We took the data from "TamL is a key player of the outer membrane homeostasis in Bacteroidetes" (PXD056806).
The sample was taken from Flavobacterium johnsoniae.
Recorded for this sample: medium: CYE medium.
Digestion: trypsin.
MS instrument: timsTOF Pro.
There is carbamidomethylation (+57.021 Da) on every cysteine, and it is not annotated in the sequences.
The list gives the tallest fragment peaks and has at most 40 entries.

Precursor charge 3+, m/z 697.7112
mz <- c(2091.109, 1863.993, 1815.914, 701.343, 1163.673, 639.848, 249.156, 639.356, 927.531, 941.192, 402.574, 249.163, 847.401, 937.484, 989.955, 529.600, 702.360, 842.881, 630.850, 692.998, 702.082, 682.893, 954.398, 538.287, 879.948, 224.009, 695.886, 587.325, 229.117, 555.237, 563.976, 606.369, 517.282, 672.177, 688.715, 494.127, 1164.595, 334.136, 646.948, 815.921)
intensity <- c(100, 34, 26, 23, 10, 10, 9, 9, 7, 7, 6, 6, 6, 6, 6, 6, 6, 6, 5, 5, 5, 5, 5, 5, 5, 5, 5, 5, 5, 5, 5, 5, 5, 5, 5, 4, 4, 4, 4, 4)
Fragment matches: {"y(6)": 701.34, "y(8)": 927.53, "y(16)": 1863.99, "b(10)": 1164.60, "b(11)^2": 639.36, "b(12)^2": 695.89, "p": 2091.11, "int PEAEQ": 555.24}
Proposed peptides:
- NIDTGKKPYFIIPEAEQK | 0.60
Measured neutral mass: 2090.112 Da